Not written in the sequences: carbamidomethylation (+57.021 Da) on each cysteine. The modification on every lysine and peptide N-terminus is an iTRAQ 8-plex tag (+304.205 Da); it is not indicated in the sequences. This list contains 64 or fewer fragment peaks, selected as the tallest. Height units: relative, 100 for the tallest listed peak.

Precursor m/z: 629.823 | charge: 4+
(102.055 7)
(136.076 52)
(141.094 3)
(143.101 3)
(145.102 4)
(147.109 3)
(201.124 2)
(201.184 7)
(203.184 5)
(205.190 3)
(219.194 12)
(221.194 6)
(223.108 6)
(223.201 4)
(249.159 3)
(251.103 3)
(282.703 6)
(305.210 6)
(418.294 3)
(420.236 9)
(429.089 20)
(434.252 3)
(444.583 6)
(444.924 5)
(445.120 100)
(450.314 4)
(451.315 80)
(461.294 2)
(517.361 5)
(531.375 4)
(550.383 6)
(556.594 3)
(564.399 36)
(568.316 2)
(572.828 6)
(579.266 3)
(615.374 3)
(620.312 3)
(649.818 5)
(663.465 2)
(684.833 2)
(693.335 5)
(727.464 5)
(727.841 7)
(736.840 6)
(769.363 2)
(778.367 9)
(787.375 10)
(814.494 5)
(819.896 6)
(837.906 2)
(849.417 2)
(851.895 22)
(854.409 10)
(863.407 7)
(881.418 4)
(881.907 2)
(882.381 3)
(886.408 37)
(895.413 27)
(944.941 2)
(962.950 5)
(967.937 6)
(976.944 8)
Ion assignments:
- 102.06: Imm-E
- 136.08: Imm-Y
- 223.11: int(SY-CO)
- 251.10: int(SY)
- 282.70: y2++
- 305.21: whole tag
- 420.24: b1
- 451.32: y1
- 564.40: y2
- 620.31: b3
- 649.82: b8++
- 693.34: b9++
- 727.46: y3
- 727.84: b10-H2O++
- 736.84: b10++
- 778.37: b11-H2O++
- 787.38: b11++
- 814.49: y4
- 851.90: b12++
- 882.38: b5
- 886.41: b13-H2O++
- 895.41: b13++
- 967.94: b14-H2O++
- 976.94: b14++
Peptide: DAEM[Oxidation]DRIFSSTESYLK
ID confidence: 99%
Mods: oxidation on M4
Monoisotopic mass: 2515.2726 Da
Intensity explained: 56%
Bonds covered: 11 of 15
Protein: Nuclear cap-binding protein subunit 1 (Ncbp1, Q56A27)
Residues: 189-204
Observed mass: 2515.263 Da
Stretches of unproven order: A2-E3, M4-D5, R6-F8

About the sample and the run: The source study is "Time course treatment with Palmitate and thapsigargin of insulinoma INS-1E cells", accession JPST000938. Source species: Rattus rattus. Sample conditions: material: INS-1E insulinoma cells; strain: INS-1E. Peptides were generated by digestion with trypsin. For these measurements the instrument was LTQ Orbitrap Velos and fragmentation was done by HCD.